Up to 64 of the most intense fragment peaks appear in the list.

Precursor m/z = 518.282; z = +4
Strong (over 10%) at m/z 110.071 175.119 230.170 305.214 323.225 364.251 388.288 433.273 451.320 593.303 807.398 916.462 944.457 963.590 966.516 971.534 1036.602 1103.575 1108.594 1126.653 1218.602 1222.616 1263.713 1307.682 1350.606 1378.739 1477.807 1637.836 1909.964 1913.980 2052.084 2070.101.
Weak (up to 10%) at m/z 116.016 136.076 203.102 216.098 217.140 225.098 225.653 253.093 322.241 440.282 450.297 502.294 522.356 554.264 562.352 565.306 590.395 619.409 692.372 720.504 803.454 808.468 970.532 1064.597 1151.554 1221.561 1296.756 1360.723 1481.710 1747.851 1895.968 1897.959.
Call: (+304.21)-QC(+57.02)VDHYNEIK(+304.21)R
Posterior probability: 0.99
Not ruled out: none
Modifications: a TMTpro tag on the N-terminus, carbamidomethylation on C2 and a TMTpro tag on K10 | Formula: C77[13C]14H146N22[15N]4O26S | Calculated monoisotopic mass: 2069.0973 Da | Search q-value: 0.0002
Marked peaks: y1+ at 175.119, y3+ at 720.504, y5+ at 963.590, y6+ at 1126.653, y7+ at 1263.713, y8+ at 1378.739, y9+ at 1477.807, y10+ at 1637.836, b1+ at 433.273, b2+ at 593.303, b3+ at 692.372, b4+ at 807.398, b5+ at 944.457, b6++ at 554.264, b7+ at 1221.561, b8+ at 1350.606, y2-NH3+ at 590.395, y8-H2O+ at 1360.723, a2+ at 565.306, a5+ at 916.462, precursor+ at 2070.101, int. DH-CO at 225.098, int. DH at 253.093, H immonium at 110.071, Y immonium at 136.076, intact tag at 305.214

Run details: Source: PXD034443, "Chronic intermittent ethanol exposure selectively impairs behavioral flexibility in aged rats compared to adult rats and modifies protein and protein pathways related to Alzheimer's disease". Species of origin: Rattus norvegicus. Recorded for this sample: material: hippocampus; time: young adult (8 weeks old at start); tmt mix: ethanol gavage and water gavage rats; fraction: 24. Proteolytic enzyme: trypsin. The instrument was Q Exactive HF.